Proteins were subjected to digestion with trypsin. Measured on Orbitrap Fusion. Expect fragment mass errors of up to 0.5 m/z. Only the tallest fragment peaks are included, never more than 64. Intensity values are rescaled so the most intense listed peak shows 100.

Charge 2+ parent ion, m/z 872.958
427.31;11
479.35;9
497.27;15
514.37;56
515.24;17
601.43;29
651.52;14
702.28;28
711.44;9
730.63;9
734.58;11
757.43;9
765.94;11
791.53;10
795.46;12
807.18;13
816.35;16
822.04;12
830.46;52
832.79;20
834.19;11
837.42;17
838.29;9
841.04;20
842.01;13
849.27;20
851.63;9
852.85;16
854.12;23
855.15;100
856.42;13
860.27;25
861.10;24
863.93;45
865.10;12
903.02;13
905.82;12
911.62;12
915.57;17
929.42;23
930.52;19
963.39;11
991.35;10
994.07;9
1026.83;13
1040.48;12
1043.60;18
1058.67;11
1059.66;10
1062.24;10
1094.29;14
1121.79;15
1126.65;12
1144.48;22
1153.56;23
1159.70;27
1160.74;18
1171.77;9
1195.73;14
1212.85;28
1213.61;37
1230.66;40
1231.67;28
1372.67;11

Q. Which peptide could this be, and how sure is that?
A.
* ASVSAVATEVQTSPLER (very high)

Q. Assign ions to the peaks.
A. 514.37 = y4, 830.46 = y7, 863.93 = p-H2O 2+, 1230.66 = y11, 1213.61 = b13-H2O or y11-NH3, 601.43 = y5, 702.28 = y6, 1159.70 = y10, 929.42 = y8, 1043.60 = b11, 1160.74 = y10 isotope, 915.57 = b10, 497.27 = b6-H2O or y4-NH3, 1126.65 = b12-H2O, 1058.67 = y9

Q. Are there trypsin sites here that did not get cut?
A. There are none.

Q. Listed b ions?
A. b10 and b11.

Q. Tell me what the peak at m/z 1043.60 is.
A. That's b11 at m/z 1043.60, in other words the first 11 residues (ASVSAVATEVQ), charge 1+.